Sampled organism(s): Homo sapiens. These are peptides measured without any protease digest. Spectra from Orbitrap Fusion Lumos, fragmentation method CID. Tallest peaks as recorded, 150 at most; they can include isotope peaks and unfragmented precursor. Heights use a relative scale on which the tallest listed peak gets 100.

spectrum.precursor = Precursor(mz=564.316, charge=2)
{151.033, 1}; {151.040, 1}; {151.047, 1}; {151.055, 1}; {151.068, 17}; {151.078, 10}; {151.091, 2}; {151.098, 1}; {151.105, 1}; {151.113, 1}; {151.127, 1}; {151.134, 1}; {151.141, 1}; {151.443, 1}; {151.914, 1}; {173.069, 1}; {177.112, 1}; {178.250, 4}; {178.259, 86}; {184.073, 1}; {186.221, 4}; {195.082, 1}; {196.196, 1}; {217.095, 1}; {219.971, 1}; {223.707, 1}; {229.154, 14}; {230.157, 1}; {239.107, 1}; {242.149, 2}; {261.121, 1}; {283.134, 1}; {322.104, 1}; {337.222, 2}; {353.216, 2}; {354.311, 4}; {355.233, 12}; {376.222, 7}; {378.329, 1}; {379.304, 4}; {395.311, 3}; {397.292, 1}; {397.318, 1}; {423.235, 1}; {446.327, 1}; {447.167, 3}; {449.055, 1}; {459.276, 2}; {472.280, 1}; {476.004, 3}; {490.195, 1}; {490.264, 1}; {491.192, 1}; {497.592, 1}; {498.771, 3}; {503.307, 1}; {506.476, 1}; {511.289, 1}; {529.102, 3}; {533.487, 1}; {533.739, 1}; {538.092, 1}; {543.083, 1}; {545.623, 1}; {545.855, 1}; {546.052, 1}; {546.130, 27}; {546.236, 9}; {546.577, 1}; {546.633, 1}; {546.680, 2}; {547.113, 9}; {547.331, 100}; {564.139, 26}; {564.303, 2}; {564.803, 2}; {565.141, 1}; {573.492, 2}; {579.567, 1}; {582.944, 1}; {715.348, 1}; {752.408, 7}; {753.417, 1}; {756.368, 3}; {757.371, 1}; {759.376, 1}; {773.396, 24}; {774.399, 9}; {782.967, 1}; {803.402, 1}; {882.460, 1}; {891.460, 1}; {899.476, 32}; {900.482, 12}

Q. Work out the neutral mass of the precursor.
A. It comes to 1126.617 Da, via (m/z − 1.00728) × 2.

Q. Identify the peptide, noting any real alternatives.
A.
* QIIPWNFPL | 0.95

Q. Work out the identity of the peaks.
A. 229.15 [y2]; 376.22 [y3]; 490.26 [y4]; 773.40 [y6]; 242.15 [b2]; 355.23 [b3]; 752.41 [b6]; 899.48 [b7]; 756.37 [y6-NH3]; 337.22 [b3-H2O]; 230.16 [y2 isotope]; 753.42 [b6 isotope]; 757.37 [y6-NH3 isotope]; 774.40 [y6 isotope]; 900.48 [b7 isotope]

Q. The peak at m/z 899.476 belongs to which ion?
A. Peak at m/z 899.476, assigned b7: the first 7 residues (QIIPWNF), charge 1+.

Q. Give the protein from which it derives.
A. Aldehyde dehydrogenase 1A1 (ALDH1A1, P00352), residues 165 to 173 (other genes whose proteins hold it: 3).